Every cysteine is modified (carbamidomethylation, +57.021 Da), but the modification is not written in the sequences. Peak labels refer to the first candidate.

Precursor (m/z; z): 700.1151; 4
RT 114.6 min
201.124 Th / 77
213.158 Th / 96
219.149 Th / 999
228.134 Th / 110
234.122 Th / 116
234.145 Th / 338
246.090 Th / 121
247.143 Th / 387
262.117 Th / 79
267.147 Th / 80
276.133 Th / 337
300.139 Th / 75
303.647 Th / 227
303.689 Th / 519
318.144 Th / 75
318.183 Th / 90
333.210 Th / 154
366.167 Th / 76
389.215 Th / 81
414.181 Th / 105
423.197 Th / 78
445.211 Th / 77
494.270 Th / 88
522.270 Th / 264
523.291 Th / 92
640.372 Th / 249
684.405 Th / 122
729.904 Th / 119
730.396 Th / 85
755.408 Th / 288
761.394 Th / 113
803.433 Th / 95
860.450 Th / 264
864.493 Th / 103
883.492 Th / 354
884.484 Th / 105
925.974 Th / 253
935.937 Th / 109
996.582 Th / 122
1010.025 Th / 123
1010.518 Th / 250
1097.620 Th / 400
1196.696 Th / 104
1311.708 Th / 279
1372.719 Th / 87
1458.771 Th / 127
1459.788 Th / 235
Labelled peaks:
- y2 +SK, 234.145
- y3 +V, 333.210
- y6 +GHL, 640.372
- y7 +D, 755.408
- y8 +K, 883.492
- y9 +I, 996.582
- y10 +T, 1097.620
- y11 +V, 1196.696
- y12 +D, 1311.708
- y13 +F, 1458.771
- y13^2, 729.904
- y14^2 +F, 803.433
- y15^2 +N, 860.450
- y16^2 +M, 925.974
- y18^2 +PA, 1010.025
- b2 +FV, 247.143
- b3 +A, 318.183
- b5 +GF, 522.270
- b8-H2O, 761.394
- a2, 219.149
- int. VT, 201.124
- int. LV, 213.158
- int. VAG, 228.134
- int. NF-CO, 234.122
- int. MN, 246.090
- int. NF, 262.117
- int. AGF, 276.133
- int. PAM, 300.139
- int. AGFI, 389.215
- int. PAMN, 414.181
- int. DGHL, 423.197
- y18^2 iso1, 1010.518
Proposed peptide: FVAGFIGSPAMNFFDVTIKDGHLVSK [0.99]
Modified residues: none | Chemical formula: C131H197N31O35S | Calculated monoisotopic mass: 2796.4309 Da | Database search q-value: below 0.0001 | Protein match: Multiple sugar-binding transport ATP-binding protein MsmK (msmK, Q00752) | Location: 241-266 | Residues the ladder does not order: F1-V2, G4-F5, I6-S8, P9-A10, G21-L23, S25-K26

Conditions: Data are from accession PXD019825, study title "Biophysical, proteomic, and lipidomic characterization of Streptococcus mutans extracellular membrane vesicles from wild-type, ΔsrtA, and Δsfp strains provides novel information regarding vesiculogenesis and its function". Source organism: Streptococcus mutans serotype C. Streptococcus mutans wild type and deletion mutants of sortase A and the 4'-phosphopantetheinyl transferase Sfp were compared. These runs are the proteomes of cytoplasmic membrane preparations from each strain. The design tests how the gene deletions change the membrane proteome. The sample: material: cytoplasmic membrane; medium: Terleckyj defined medium; genotype: wild type. Proteins were subjected to digestion with trypsin. The peptides were measured on Q Exactive HF.